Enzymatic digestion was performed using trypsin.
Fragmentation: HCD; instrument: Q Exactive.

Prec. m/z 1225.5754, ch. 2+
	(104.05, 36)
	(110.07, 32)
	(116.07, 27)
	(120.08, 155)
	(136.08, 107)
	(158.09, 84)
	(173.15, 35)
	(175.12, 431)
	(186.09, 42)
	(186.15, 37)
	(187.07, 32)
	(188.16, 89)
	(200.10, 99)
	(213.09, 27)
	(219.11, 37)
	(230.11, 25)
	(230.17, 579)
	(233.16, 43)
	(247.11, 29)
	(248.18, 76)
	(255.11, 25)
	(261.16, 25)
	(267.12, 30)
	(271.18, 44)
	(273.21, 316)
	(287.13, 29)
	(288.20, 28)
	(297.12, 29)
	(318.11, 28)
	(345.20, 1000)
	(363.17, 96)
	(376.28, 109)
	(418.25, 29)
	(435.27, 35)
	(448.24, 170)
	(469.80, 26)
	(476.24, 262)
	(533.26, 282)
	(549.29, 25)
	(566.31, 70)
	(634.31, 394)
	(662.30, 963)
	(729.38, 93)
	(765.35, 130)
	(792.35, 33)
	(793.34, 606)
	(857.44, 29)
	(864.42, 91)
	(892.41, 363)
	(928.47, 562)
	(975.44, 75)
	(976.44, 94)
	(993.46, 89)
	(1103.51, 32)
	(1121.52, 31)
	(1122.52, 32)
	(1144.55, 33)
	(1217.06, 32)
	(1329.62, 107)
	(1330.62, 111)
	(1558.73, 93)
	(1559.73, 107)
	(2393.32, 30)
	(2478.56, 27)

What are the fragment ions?
175.12 y1 +R
288.20 y2 +L
435.27 y3 +F
566.31 y4 +M
729.38 y5 +Y
857.44 y6 +Q
928.47 y7 +A
1144.55 y9 +TD
1329.62 y11 +GQ
1558.73 y13 +TQ
345.20 b1 +[+229.1629]-D
476.24 b2 +M
533.26 b3 +G
662.30 b4 +E
793.34 b5 +M
892.41 b6 +V
993.46 b7 +T
1121.52 b8 +Q
158.09 y1-NH3
271.18 y2-NH3
418.25 y3-NH3
549.29 y4-NH3
975.44 b7-H2O
1103.51 b8-H2O
448.24 a2
634.31 a4
765.35 a5
864.42 a6
1217.06 prec-NH3^2
186.09 int QG
187.07 int GE
200.10 int AQ
230.11 int TQ
233.16 int FL-CO
261.16 int FL
287.13 int TQG
318.11 int MGE
363.17 int AQY
104.05 imm M
120.08 imm F
136.08 imm Y
230.17 whole tag
1122.52 b8+i
1330.62 y11+i
1559.73 y13+i

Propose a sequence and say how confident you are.
#1 [+229.1629]-DMGEMVTQGQTDAQYMFLR, probability 99%

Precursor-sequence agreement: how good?
Since the calculated m/z is 1225.5712, the error works out to +3.4 ppm.

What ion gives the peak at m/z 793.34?
The ion observed at m/z 793.34 is b5. It represents the first 5 residues (DMGEM), charge 1+.

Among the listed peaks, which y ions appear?
y1, y2, y3, y4, y5, y6, y7, y9, y11 and y13.

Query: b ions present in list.
b1, b2, b3, b4, b5, b6, b7 and b8.